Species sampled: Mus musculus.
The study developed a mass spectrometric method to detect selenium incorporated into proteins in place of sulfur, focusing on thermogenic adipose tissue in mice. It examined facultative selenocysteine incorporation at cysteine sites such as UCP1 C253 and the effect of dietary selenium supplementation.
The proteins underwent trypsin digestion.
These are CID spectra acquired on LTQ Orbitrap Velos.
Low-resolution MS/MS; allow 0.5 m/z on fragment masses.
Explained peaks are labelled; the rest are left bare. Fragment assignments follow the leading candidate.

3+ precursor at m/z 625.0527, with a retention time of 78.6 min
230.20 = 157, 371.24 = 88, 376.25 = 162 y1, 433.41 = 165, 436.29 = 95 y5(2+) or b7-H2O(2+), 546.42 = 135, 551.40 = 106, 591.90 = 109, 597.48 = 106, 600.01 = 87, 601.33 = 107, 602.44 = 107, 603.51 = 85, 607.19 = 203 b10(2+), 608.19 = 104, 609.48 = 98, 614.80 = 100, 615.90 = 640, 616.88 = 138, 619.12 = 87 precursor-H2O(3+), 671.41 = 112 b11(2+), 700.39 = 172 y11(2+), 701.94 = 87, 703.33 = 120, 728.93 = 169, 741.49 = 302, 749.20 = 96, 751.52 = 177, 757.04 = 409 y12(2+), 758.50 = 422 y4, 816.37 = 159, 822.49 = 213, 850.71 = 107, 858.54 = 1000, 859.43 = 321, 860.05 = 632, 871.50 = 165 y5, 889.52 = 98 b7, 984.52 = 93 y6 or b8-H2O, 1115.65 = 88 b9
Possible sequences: {"(tmt)-MLGSLASIIPERK(tmt)": 0.99}
PTMs: a TMT 6/10/11-plex tag on the N-terminus and a TMT 6/10/11-plex tag on K13
Elemental formula: C78[13C]8H151N19[15N]2O22S
Error: +4.8 ppm
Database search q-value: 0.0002